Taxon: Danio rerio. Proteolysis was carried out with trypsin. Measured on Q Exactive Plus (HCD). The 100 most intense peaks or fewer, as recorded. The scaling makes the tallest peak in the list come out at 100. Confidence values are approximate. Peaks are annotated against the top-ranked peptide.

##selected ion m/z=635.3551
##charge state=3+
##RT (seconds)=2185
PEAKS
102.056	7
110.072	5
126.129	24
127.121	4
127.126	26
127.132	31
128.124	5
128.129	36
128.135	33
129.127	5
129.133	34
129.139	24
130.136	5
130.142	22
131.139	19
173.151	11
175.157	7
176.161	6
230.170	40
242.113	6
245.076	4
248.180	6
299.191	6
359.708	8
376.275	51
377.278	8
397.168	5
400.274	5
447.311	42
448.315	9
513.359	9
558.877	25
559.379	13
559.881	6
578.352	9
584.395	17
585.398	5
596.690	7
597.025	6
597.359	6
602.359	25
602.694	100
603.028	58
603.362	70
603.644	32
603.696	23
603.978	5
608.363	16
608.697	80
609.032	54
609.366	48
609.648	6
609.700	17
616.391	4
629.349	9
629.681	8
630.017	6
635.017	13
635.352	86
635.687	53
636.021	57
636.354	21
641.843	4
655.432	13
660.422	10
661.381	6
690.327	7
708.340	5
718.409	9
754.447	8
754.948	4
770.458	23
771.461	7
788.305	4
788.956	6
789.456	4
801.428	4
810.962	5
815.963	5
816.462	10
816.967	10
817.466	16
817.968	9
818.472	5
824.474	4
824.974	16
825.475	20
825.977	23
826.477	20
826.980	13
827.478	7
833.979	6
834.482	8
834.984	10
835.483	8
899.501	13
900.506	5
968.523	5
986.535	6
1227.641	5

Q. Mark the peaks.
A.
  376.28 y1
  660.42 y4
  558.88 y6++
  616.39 y7++
  754.45 y9++
  397.17 b1
  788.31 b4
  690.33 b4-H3PO4
  602.69 precursor-H3PO4+++
  629.35 precursor-H2O+++
  635.35 precursor+++
  102.06 immonium E
  230.17 cleaved tag
  126.13 reporter ion
  127.12 reporter ion
  127.13 reporter ion
  127.13 reporter ion
  128.12 reporter ion
  128.13 reporter ion
  128.14 reporter ion
  129.13 reporter ion
  129.13 reporter ion
  129.14 reporter ion
  130.14 reporter ion
  130.14 reporter ion
  131.14 reporter ion
  377.28 y1 M+1
  559.38 y6++ M+1
  559.88 y6++ M+2
  603.03 precursor-H3PO4+++ M+1
  603.36 precursor-H3PO4+++ M+2
  603.70 precursor-H3PO4+++ M+3
  629.68 precursor-H2O+++ M+1
  630.02 precursor-H2O+++ M+2
  635.69 precursor+++ M+1
  636.02 precursor+++ M+2
  636.35 precursor+++ M+3
  754.95 y9++ M+1

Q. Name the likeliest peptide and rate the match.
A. [TMT6plex]-S[Phospho]FEDK[TMT6plex]VGNIK[TMT6plex]
Estimated confidence: confident

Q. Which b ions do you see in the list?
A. b1 and b4.

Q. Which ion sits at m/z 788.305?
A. That's b4 at m/z 788.305, in other words the first 4 residues (SFED), charge 1+.